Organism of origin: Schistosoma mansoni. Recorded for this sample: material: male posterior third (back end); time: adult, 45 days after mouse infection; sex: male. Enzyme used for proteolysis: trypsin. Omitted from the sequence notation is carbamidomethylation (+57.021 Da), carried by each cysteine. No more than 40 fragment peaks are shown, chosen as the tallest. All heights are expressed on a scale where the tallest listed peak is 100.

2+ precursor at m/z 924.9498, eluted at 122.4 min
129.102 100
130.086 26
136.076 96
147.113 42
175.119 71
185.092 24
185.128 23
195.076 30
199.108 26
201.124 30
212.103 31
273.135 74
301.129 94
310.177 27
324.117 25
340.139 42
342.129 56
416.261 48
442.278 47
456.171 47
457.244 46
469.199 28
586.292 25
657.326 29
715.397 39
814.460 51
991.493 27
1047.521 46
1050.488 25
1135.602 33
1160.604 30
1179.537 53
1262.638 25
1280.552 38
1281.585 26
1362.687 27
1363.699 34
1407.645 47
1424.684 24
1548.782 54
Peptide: HYWTTIGSPQFDALGR [good]
Precursor mass error: -5.6 ppm
Share of listed intensity explained: 33%
Observed mass: 1847.885 Da
Residues the ladder does not order: H1-Y2, W3-T5, G7-D12, A13-G15
Fragment assignments:
* 136.076 = imm Y
* 175.119 = y1
* 273.135 = a2
* 301.129 = b2
* 416.261 = y4
* 469.199 = b3-H2O
* 1047.521 = y10
* 1160.604 = y11
* 1548.782 = y14